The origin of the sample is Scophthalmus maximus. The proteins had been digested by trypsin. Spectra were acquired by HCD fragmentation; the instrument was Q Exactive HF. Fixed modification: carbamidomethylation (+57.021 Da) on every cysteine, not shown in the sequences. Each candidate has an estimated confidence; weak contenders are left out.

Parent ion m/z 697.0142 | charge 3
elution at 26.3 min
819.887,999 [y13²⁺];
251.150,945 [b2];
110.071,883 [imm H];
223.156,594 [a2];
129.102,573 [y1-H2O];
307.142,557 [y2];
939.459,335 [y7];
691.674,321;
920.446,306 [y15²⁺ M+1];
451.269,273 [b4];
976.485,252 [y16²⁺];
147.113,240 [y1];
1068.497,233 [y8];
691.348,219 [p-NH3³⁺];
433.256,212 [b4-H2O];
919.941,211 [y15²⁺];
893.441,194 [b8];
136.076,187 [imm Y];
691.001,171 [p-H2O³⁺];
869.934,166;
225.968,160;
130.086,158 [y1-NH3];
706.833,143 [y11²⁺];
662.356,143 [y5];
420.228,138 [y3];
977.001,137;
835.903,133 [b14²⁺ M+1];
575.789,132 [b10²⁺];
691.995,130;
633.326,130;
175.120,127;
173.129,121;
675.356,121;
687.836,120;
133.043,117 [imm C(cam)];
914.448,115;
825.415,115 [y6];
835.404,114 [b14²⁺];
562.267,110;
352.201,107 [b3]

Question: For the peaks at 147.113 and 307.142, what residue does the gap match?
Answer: Observed difference: 160.029. Matching residue: cysteine (C) with carbamidomethylation. Residue mass: 160.031.

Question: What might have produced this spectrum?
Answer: HLTVPESEKENYELLCK
ID confidence: 99%
Could also be: -

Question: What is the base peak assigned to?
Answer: Peak m/z 819.887 -> y13²⁺: the last 13 residues (PESEKENYELLCK), charge 2+.

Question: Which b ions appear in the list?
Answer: b2, b3, b4, b8, b10 and b14.

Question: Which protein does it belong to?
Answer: Serotransferrin (F2P81_000588, A0A6A4TNT9), residues 218 to 234; the same sequence is also encoded elsewhere (other genes: 2).